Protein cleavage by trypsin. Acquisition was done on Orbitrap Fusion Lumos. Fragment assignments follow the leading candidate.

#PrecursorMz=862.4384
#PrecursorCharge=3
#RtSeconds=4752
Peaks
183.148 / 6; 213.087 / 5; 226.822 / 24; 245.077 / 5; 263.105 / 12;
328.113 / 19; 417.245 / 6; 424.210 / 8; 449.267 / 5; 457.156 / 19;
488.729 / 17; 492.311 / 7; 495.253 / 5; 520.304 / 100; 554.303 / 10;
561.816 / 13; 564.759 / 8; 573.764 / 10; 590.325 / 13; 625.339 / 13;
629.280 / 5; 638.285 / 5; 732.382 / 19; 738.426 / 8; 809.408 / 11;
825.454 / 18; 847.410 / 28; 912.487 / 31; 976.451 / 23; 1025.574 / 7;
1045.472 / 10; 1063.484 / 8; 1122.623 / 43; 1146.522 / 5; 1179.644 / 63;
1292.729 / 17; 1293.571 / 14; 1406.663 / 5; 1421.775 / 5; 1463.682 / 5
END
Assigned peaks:
m/z 417.245: y3 +LER
m/z 554.303: y4 +H
m/z 625.339: y5 +A
m/z 738.426: y6 +L
m/z 825.454: y7 +S
m/z 912.487: y8 +S
m/z 1025.574: y9 +L
m/z 1122.623: y10 +P
m/z 561.816: y10^2
m/z 1179.644: y11 +G
m/z 590.325: y11^2
m/z 1292.729: y12 +L
m/z 1421.775: y13 +E
m/z 449.267: b2 +(tmtpro)-SG
m/z 520.304: b3 +A
m/z 732.382: b5 +PD
m/z 847.410: b6 +D
m/z 976.451: b7 +E
m/z 1063.484: b8 +S
m/z 1293.571: b10 +TE
m/z 1406.663: b11 +L
m/z 1463.682: b12 +G
m/z 1045.472: b8-H2O
m/z 1146.522: b9-H2O
m/z 492.311: a3
m/z 213.087: int(PD)
m/z 245.077: int(DE)
m/z 328.113: int(PDD)
m/z 457.156: int(PDDE)
Proposed peptide: (tmtpro)-SGAPDDESTELGPLSSLAHLER
Confidence: 99%
Could also be: none in contention
Modifications: a TMTpro tag on the N-terminus
Precursor error: -0.3 ppm
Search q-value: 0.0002
Precursor neutral mass: 2584.293 Da
Order taken from the database: S1-G2, P4-D5, L20-R22